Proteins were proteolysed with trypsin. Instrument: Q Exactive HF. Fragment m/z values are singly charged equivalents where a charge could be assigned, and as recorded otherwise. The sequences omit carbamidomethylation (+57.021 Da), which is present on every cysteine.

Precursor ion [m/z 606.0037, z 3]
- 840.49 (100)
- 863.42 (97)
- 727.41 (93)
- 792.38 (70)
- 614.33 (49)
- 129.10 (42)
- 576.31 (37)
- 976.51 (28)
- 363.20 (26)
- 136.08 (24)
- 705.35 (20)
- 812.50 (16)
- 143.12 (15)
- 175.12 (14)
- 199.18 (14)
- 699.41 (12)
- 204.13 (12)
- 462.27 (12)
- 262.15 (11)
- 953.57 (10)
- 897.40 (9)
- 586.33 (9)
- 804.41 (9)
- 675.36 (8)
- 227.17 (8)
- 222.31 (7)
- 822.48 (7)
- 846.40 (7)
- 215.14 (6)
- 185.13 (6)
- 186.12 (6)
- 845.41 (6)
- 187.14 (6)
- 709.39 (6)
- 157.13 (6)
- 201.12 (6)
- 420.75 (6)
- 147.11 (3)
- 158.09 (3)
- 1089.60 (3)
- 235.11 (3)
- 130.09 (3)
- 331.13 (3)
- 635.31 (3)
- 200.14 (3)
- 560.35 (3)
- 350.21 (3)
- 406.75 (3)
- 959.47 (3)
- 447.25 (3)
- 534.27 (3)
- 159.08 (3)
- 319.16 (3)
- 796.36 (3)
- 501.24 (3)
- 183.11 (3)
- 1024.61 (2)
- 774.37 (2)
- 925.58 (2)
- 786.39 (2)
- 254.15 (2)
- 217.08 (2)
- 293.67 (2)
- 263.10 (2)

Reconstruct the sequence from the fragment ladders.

For precursor m/z 606.0037 and charge 3+: neutral mass 1814.989 Da.

The y series is read from the C-terminus and starts from water plus a proton (19.018):
y1 175.12: +156.10 = R
y2 262.15: +87.03 = S
y3 363.20: +101.05 = T
y4 462.27: +99.07 = V
y5 576.31: +114.04 = N
y6 705.35: +129.04 = E
y7 792.38: +87.03 = S
y8 863.42: +71.04 = A
y9 976.51: +113.09 = L/I
y10 1089.60: +113.09 = L/I
Subtract the last y ion from the whole peptide (MH+): 726.40 = a gap (residues unknown)

Here is the b series, read from the N-terminus and starting from a proton (1.007):
b ion 501.24: +500.23 = a gap (residues unknown)
b ion 614.33: +113.09 = L/I
b ion 727.41: +113.08 = L/I
b ion 840.49: +113.08 = L/I
b ion 953.57: +113.08 = L/I
b ion 1024.61: +71.04 = A

That gives [500.23 Da]LLLLASENVTSR; these steps do not settle the rest. Each L may be isoleucine.

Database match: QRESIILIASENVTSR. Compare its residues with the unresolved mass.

QRES accounts for the 500.23 gap (calc. 500.234).
The whole peptide comes to 1814.985 Da, against 1814.989 measured.

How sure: confident, 99%
Fragment matches: 175.12 -> y1, 262.15 -> y2, 363.20 -> y3, 462.27 -> y4, 576.31 -> y5, 705.35 -> y6, 792.38 -> y7, 863.42 -> y8, 976.51 -> y9, 1089.60 -> y10, 501.24 -> b4, 614.33 -> b5, 727.41 -> b6, 840.49 -> b7, 420.75 -> b7^2, 953.57 -> b8, 1024.61 -> b9, 158.09 -> y1-NH3, 774.37 -> y7-H2O, 845.41 -> y8-H2O, 846.40 -> y8-NH3, 959.47 -> y9-NH3, 709.39 -> b6-H2O, 822.48 -> b7-H2O, 586.33 -> a5, 699.41 -> a6, 812.50 -> a7, 925.58 -> a8, 157.13 -> int. IA-CO, 159.08 -> int. AS, 183.11 -> int. SI-H2O, 185.13 -> int. IA, 199.18 -> int. II-CO, 201.12 -> int. SI, 217.08 -> int. ES, 227.17 -> int. II, 331.13 -> int. SEN